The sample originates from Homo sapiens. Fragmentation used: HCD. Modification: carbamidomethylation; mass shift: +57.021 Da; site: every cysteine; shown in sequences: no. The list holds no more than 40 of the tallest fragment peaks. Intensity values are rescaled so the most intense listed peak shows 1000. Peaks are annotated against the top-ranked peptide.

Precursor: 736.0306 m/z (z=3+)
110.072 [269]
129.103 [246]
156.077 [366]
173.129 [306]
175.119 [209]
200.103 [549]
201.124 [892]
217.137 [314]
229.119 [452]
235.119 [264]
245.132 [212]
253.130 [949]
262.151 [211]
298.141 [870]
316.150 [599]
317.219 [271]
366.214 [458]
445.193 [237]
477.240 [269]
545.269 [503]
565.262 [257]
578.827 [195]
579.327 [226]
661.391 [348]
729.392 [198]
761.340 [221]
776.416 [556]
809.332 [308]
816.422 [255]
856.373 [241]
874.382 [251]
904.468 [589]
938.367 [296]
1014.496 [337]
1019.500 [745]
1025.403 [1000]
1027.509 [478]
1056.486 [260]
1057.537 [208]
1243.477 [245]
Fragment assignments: {"317.219": "y3", "661.391": "y7", "776.416": "y8", "904.468": "y10", "1019.500": "y11", "229.119": "b2", "874.382": "b8", "129.103": "y1-H2O", "235.119": "b4-NH3^2+", "856.373": "b8-H2O", "1056.486": "b10-H2O", "201.124": "a2", "298.141": "int. SLD-H2O", "316.150": "int. SLD"}
Match: DLKEEDGSLSLDGADSTGVVAK
Confidence: 90%
Modified residues: none
Formula: C91H152N24O39
Matched intensity: 42%
Protein: Transcription intermediary factor 1-beta (TRIM28, Q13263)
Protein's organism: Homo sapiens
Neutral mass: 2205.070 Da
Residues the ladder does not order: D1-L2, K3-S8, L9-L11, G13-A14, S16-V19, V20-K22